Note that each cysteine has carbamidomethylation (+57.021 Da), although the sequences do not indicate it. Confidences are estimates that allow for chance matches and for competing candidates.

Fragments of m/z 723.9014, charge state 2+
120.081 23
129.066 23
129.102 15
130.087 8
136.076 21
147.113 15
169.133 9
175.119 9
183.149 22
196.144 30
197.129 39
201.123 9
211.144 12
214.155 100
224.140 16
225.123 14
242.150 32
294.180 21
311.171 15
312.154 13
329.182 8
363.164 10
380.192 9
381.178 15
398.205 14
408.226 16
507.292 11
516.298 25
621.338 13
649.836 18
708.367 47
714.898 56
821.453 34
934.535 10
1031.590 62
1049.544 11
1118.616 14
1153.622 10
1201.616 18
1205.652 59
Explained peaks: y1 (147.113), y2 (294.180), y3 (408.226), y4 (507.292), y5 (621.338), y6 (708.367), y7 (821.453), y8 (934.535), y9 (1031.590), y9^2+ (516.298), y10 (1118.616), y11 (1205.652), b2 (242.150), b3 (329.182), b11 (1153.622), y1-H2O (129.102), y1-NH3 (130.087), b2-H2O (224.140), b2-NH3 (225.123), b3-H2O (311.171), b3-NH3 (312.154), b4-H2O (398.205), a2 (214.155), parent-H2O^2+ (714.898), int(PL-CO) (183.149), int(IS) (201.123), int(PL) (211.144), immonium F (120.081)
Match: QISSPLLSNVNFK
Match confidence: almost certain, 99%
Formula: C65H107N17O20
Error: +0.3 ppm
Explained intensity: 77%
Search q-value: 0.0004
Neutral mass: 1445.788 Da
Order not shown by the fragments: Q1-I2

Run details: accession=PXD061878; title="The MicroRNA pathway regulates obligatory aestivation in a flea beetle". Organism(s): Psylliodes chrysocephalus. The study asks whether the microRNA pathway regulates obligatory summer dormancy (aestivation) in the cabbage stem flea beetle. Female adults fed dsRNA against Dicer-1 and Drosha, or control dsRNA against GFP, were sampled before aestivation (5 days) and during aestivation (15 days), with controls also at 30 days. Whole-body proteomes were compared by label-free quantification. Sample conditions: material: whole body, adult females (pool of 4). The digesting enzyme was trypsin. Acquired on Q Exactive with HCD.